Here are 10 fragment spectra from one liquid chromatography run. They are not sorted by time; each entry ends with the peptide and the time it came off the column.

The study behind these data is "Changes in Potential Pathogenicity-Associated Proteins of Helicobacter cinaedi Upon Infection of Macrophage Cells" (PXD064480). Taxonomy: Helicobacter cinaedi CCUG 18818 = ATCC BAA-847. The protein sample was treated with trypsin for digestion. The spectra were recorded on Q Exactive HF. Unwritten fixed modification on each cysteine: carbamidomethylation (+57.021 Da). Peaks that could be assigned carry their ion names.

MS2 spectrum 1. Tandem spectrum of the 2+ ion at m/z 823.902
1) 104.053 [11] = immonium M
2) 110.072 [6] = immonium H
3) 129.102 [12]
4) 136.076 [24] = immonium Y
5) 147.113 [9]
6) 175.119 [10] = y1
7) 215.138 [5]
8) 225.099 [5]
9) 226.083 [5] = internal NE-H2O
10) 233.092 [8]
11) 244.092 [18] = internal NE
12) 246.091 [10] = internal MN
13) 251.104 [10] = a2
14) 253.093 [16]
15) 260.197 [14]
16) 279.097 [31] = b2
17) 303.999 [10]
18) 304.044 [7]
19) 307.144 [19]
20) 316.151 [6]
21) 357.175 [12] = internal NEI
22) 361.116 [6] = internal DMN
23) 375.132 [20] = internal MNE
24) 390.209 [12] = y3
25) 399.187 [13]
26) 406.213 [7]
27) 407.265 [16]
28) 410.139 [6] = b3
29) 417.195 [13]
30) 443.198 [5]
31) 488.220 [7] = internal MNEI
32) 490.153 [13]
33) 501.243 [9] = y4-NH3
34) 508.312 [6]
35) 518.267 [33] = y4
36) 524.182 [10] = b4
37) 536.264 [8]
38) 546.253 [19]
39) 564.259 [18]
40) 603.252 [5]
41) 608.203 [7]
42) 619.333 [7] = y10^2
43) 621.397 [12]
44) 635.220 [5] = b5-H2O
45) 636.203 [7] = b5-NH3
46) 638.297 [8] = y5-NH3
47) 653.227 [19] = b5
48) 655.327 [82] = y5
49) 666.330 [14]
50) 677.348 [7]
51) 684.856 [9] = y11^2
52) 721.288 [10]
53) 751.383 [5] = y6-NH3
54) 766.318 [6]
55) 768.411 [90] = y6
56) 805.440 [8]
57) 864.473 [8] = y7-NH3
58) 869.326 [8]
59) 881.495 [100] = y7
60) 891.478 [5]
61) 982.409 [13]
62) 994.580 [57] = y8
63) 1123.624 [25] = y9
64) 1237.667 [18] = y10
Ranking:
#1 YDMNEIILHQNTR - 99%
Retention time: 76.5 min

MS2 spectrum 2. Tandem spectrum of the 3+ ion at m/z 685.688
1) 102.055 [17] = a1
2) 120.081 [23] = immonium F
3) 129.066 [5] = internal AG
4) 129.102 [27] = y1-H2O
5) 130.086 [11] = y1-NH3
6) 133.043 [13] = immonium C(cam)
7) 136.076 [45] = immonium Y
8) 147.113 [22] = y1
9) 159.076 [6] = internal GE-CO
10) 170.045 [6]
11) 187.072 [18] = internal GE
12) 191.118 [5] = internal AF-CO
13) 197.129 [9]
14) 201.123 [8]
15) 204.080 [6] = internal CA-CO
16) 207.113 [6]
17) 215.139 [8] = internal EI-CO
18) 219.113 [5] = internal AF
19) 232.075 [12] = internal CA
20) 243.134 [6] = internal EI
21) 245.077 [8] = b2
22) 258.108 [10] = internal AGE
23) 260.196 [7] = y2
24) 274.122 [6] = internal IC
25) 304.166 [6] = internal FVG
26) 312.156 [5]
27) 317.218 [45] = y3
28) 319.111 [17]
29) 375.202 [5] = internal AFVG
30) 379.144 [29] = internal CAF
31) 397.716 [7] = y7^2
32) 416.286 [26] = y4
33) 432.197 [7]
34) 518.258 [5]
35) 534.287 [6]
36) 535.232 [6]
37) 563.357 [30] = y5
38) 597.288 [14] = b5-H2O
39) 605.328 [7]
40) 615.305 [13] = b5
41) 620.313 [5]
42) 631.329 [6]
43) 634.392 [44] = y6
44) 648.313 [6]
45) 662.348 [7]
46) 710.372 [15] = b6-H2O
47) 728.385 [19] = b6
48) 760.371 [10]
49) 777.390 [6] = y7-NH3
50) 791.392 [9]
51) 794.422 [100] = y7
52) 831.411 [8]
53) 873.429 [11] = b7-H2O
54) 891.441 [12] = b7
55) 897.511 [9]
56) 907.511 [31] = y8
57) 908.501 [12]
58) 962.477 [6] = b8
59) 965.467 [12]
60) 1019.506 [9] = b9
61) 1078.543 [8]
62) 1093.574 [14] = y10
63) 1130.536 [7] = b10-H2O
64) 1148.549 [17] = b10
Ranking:
#1 EDIKEIYAGEICAFVGLK - 99%
Retention time: 117.0 min

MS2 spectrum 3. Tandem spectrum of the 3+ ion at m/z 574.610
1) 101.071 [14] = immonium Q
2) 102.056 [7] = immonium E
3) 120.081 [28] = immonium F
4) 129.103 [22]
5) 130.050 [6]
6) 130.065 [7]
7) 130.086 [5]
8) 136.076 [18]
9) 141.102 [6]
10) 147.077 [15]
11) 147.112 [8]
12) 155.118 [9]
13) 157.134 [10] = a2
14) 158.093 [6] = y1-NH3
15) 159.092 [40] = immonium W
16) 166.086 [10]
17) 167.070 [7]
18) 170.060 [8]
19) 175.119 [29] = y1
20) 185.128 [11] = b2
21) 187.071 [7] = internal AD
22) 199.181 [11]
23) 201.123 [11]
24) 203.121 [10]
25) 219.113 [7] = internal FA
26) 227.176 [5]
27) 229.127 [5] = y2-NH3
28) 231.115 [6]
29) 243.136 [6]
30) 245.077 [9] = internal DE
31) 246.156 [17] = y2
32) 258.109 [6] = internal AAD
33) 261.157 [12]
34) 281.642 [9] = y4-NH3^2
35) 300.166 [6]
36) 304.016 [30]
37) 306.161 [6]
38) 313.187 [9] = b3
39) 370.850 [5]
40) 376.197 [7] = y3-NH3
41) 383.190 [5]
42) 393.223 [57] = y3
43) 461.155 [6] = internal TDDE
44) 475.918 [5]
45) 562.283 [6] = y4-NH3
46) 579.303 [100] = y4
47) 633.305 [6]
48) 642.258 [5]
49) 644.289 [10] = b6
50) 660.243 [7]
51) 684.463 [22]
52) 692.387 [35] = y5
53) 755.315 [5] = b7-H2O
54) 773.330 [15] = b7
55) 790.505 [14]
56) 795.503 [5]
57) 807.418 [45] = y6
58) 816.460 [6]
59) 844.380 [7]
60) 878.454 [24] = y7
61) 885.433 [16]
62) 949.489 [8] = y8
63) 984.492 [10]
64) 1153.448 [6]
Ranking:
#1 IAQTDDEAADLWFAR - 99%
Retention time: 108.7 min

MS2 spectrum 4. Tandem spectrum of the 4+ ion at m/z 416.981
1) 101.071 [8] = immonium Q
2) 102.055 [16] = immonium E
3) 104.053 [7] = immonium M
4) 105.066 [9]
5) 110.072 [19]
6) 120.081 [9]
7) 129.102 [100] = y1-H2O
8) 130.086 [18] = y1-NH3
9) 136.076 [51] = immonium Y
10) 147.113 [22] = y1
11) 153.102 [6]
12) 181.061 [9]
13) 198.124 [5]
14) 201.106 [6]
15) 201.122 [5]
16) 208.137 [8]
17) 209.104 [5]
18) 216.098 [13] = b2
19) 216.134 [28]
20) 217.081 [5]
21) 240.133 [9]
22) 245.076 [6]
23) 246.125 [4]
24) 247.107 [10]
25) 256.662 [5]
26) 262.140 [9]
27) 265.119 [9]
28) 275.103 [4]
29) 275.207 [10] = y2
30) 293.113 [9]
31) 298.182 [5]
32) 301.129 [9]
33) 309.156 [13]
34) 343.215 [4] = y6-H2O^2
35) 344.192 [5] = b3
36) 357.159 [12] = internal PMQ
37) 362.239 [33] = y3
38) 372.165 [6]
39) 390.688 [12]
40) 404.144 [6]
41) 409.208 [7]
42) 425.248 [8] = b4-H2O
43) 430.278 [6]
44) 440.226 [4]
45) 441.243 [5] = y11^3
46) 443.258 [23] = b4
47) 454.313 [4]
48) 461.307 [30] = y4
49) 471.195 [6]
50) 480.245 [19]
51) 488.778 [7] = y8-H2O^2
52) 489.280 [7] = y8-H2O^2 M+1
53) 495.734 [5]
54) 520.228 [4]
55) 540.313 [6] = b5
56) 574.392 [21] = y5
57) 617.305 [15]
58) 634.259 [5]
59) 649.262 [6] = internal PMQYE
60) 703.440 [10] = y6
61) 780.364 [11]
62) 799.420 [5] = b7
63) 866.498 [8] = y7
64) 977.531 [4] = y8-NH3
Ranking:
#1 SQKVPMQYEIVSKK - 99%
Probable second peptide in the scan: LKGNQDEVYHAFDK (4+, m/z 416.71): y2 262.140 | y3 409.208 | y4 480.245 | y5 617.305 | y6 780.364
Retention time: 47.2 min

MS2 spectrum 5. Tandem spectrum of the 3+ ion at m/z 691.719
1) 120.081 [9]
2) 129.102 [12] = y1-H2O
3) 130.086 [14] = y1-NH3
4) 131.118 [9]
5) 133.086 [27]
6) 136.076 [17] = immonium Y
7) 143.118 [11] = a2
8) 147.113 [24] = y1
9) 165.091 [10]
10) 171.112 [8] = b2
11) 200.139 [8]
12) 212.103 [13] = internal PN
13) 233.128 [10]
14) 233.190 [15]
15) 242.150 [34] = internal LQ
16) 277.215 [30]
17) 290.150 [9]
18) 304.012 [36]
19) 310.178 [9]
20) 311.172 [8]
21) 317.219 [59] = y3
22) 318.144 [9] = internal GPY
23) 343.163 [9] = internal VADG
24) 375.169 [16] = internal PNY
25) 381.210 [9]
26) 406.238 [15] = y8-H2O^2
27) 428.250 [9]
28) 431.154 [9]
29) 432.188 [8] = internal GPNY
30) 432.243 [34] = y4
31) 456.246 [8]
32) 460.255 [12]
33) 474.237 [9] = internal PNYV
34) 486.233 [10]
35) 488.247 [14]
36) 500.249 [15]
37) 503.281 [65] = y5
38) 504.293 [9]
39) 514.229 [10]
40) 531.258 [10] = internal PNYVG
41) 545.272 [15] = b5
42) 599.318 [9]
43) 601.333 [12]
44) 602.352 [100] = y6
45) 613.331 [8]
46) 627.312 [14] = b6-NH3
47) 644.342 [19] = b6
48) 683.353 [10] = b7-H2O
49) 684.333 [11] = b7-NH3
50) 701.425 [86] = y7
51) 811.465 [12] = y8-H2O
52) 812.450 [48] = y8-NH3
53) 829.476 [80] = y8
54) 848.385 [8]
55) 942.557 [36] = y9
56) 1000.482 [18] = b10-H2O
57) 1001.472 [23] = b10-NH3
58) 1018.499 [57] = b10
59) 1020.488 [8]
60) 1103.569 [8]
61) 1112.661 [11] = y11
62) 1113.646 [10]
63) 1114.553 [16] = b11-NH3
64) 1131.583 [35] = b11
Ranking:
#1 IGPNYVGPYGLLQVVADGIK - 99%
Retention time: 124.5 min

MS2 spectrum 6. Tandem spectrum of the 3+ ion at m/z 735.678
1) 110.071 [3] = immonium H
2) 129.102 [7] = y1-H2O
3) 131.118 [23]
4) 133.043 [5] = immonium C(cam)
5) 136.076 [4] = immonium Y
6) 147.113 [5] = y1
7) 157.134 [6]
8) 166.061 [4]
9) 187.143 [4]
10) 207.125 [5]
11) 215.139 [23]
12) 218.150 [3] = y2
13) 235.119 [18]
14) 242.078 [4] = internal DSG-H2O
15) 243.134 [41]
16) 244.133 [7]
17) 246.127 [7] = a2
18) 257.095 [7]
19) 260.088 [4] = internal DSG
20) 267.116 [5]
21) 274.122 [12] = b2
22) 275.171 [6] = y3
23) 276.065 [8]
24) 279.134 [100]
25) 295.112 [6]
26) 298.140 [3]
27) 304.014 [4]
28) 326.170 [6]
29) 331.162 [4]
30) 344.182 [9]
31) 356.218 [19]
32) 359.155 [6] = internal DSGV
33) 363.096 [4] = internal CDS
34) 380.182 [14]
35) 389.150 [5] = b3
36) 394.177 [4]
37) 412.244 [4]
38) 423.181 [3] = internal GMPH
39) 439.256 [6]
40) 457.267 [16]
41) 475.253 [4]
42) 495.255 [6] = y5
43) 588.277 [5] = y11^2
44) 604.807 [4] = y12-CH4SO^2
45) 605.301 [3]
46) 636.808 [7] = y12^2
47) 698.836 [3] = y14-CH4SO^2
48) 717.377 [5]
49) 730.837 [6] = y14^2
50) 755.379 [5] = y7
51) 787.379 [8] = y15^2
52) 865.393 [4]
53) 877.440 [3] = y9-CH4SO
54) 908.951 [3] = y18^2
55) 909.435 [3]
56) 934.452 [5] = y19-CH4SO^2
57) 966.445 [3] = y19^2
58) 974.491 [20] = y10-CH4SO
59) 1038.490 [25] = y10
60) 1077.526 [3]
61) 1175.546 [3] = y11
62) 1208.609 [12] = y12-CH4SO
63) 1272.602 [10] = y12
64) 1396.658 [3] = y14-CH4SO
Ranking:
#1 LCDSGVIGMPHPDAM[Oxidation]IGYGAK - 99%
Retention time: 87.7 min

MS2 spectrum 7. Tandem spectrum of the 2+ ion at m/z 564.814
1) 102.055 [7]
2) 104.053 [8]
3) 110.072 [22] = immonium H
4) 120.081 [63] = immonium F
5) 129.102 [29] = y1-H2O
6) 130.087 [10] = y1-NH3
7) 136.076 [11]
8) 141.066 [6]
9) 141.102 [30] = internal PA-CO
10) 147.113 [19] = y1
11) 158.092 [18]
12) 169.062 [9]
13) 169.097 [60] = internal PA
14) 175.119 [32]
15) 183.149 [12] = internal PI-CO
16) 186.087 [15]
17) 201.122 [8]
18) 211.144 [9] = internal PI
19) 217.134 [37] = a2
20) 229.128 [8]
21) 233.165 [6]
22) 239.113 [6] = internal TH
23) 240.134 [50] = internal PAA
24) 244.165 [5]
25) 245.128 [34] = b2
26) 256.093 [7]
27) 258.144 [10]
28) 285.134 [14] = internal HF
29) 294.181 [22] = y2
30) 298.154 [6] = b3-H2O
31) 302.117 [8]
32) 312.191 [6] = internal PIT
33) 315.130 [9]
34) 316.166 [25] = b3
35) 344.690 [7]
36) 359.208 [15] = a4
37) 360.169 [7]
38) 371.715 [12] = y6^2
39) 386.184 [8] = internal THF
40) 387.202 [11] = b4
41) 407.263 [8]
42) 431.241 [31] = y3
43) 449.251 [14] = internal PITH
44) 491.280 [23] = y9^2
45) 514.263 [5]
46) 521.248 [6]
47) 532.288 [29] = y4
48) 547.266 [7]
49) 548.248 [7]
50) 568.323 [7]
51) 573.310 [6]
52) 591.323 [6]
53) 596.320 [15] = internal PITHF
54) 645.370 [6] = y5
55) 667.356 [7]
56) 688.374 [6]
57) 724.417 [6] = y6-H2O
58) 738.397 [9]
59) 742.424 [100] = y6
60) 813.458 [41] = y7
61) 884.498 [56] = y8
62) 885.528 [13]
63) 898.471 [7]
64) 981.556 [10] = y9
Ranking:
#1 FPAAPITHFK - 99%
Retention time: 65.7 min

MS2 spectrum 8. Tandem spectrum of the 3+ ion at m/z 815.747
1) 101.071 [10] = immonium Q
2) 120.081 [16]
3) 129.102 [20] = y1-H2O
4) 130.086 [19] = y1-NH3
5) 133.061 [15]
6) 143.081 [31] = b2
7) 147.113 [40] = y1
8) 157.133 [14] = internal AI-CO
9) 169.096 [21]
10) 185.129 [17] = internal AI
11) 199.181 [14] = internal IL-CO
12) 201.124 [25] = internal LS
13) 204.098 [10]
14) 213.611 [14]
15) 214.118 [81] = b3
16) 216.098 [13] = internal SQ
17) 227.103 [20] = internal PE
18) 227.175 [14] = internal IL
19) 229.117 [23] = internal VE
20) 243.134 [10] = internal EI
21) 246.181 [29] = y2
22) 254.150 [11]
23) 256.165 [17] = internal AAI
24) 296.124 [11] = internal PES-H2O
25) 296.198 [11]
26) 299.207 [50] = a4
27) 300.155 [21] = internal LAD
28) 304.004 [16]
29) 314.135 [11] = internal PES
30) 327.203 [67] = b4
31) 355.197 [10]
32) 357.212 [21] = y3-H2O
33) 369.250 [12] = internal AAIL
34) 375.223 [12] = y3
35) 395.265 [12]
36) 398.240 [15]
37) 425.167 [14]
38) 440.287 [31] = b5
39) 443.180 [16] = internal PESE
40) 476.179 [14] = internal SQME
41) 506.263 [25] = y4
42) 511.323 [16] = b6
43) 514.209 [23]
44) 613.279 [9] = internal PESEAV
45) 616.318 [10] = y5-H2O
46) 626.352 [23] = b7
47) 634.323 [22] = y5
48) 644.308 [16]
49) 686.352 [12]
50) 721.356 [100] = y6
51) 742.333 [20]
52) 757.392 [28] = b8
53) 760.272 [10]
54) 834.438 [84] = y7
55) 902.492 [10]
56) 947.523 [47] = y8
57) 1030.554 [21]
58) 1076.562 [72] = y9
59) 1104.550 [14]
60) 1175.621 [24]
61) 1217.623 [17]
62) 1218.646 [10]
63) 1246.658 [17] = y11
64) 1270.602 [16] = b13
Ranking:
#1 AAAILADMPESEAVEILSQMEVK - 99%
Retention time: 124.5 min

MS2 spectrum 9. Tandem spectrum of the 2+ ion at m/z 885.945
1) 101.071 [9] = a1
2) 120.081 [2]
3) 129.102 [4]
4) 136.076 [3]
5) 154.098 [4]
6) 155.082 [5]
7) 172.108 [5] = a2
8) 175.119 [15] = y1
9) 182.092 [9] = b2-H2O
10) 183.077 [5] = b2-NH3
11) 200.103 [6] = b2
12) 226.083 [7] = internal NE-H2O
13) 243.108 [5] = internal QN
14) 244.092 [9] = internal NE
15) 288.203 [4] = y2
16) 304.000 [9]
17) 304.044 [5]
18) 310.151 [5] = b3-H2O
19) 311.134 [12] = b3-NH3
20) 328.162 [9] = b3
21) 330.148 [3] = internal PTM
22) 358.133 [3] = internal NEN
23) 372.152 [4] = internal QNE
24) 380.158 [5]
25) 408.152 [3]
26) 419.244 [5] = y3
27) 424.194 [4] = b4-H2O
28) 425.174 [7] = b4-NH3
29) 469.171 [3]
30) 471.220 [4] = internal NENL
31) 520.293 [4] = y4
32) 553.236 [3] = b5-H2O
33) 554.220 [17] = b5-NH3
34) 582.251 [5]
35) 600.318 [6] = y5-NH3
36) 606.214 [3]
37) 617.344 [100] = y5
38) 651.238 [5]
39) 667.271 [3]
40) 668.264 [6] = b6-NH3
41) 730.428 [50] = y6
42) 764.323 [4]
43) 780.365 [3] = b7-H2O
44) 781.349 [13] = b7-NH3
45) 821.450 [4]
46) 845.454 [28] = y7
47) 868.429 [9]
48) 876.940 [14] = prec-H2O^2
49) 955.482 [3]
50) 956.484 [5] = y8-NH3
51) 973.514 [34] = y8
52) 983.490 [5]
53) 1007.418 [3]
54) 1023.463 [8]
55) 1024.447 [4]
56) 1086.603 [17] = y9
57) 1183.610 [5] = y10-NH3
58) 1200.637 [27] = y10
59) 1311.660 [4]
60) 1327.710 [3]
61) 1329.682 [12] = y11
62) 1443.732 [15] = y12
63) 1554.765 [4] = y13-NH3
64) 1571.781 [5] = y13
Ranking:
#1 QAQNENLQDIPTMIR - 99%
Retention time: 89.9 min

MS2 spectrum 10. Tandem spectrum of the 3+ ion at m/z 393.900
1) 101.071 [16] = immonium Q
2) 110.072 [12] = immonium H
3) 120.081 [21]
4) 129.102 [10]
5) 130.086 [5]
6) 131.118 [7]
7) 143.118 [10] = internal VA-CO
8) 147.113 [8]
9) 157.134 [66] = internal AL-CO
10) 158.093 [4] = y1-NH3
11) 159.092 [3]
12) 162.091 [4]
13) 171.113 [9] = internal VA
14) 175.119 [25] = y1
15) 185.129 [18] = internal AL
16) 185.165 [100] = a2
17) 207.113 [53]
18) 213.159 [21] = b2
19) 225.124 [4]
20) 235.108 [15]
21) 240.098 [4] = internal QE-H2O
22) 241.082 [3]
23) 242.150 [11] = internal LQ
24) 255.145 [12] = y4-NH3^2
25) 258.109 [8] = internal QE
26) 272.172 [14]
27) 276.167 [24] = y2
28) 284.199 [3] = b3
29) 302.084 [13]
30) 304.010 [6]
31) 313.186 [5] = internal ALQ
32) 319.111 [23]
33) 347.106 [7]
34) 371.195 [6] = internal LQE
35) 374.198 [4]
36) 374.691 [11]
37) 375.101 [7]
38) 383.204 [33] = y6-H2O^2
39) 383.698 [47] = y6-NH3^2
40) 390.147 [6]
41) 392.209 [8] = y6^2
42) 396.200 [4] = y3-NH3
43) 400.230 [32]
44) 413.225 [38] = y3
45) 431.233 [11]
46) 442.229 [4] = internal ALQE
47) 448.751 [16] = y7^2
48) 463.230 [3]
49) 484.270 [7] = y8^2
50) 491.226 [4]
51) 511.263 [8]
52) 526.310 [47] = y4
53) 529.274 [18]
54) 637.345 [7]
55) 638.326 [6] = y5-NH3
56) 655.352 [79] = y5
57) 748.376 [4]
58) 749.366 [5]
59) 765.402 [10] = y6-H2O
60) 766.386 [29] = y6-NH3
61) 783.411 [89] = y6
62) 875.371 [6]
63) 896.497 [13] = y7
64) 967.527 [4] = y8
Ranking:
#1 LVALQELHTR - 99%
Retention time: 59.2 min